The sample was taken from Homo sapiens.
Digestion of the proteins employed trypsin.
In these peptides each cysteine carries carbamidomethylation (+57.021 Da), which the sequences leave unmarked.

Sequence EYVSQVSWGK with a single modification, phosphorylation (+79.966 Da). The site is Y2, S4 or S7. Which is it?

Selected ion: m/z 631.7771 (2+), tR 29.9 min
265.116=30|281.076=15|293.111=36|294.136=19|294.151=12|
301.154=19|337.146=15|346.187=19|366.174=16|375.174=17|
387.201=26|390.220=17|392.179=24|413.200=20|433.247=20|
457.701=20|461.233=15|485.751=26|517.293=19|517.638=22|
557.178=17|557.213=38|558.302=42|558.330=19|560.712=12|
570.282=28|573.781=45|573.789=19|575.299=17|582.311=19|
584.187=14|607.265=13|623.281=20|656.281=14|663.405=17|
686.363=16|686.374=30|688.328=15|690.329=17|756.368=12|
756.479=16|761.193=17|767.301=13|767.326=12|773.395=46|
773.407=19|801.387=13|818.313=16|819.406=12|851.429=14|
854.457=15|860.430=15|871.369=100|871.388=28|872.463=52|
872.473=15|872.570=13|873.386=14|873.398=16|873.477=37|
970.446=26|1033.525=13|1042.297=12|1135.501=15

The answer is S7, corresponding to EYVSQVS(+79.97)WGK. Ion evidence (y4 at 557.213, b5 at 607.265 and y5 at 656.281) fits S7, not S4. Placement on S7 fits b2 at 293.111, y4 at 557.213 and y7 at 871.369; placement on Y2 does not.

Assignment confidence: firm
Explained peaks:
390.22: y3
557.21: y4
656.28: y5
871.37: y7
970.45: y8
293.11: b2
392.18: b3
607.27: b5
558.30: y5-H3PO4
686.36: y6-H3PO4
767.30: y6-NH3
773.40: y7-H3PO4
387.20: y7-H3PO4 2+
872.46: y8-H3PO4
688.33: b6-H2O
265.12: a2